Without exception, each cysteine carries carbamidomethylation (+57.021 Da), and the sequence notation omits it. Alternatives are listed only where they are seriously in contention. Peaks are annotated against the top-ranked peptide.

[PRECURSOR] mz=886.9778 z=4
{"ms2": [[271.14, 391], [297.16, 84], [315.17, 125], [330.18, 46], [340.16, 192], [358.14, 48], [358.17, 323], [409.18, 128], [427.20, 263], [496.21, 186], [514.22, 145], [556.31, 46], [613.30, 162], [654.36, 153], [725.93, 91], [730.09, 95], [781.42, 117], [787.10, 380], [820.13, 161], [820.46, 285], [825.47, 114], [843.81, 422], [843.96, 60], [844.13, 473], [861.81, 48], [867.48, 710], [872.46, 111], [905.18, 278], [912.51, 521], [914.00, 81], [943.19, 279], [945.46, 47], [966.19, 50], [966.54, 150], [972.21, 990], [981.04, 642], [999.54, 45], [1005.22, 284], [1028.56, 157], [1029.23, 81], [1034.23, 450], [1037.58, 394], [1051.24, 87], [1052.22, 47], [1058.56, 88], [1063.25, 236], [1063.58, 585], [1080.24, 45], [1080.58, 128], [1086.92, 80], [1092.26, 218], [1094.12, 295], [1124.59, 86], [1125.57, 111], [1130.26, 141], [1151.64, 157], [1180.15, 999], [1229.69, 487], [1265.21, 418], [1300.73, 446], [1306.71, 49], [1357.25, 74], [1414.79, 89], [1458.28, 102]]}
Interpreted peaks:
* 271.14 = b2+
* 297.16 = internal APAG
* 315.17 = internal SNL
* 330.18 = a3+
* 340.16 = b3-H2O+
* 358.17 = b3+
* 427.20 = b4-H2O+
* 514.22 = b5-H2O+
* 613.30 = b6-H2O+
* 654.36 = y20+++
* 725.93 = y15++
* 787.10 = y24+++
* 820.13 = y25+++
* 820.46 = y25+++ isotope
* 825.47 = y17++
* 843.81 = y26+++
* 867.48 = y27+++
* 905.18 = y28+++
* 912.51 = y19++
* 943.19 = y29+++
* 945.46 = b9+
* 972.21 = y30+++
* 981.04 = y20++
* 1005.22 = y31+++
* 1028.56 = y21-H2O++
* 1034.23 = y32+++
* 1037.58 = y21++
* 1063.25 = y33+++
* 1063.58 = y33+++ isotope
* 1092.26 = y34+++
* 1094.12 = y22++
* 1130.26 = y35+++
* 1151.64 = y23++
* 1180.15 = y24++
* 1229.69 = y25++
* 1265.21 = y26++
* 1300.73 = y27++
* 1357.25 = y28++
Peptide call: (+43.01)-LNSSSVSNLAAVGDLLHSSQASLTAALGLRPAPAGR
Assignment confidence: 0.99
From protein: Ras/Rap GTPase-activating protein SynGAP (SYNGAP1, Q96PV0); Species: Homo sapiens; Precursor neutral mass: 3543.882 Da; Order not shown by the fragments: Q20-A21, S22-R36

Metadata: organism=Homo sapiens. The peptides result from digestion with trypsin. MS/MS fragmentation: HCD.